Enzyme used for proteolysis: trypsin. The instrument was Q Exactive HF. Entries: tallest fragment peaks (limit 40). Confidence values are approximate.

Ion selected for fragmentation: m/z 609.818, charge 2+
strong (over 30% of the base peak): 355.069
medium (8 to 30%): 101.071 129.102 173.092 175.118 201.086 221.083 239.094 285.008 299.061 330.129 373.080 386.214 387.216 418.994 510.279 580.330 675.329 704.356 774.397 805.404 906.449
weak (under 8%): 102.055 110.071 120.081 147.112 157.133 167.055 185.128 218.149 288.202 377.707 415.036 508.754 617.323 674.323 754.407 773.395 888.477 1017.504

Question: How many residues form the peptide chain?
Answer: 11 residues.

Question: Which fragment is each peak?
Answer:
m/z 175.118: y1 +R
m/z 288.202: y2 +L
m/z 617.323: y5 +AEE
m/z 704.356: y6 +S
m/z 805.404: y7 +T
m/z 906.449: y8 +T
m/z 185.128: b2 +LA
m/z 508.754: y9-H2O++
m/z 157.133: a2
m/z 101.071: imm(Q)
m/z 102.055: imm(E)

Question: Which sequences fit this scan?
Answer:
1. LAQTTSAEELR [almost certain]

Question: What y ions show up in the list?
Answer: y1, y2, y5, y6, y7 and y8.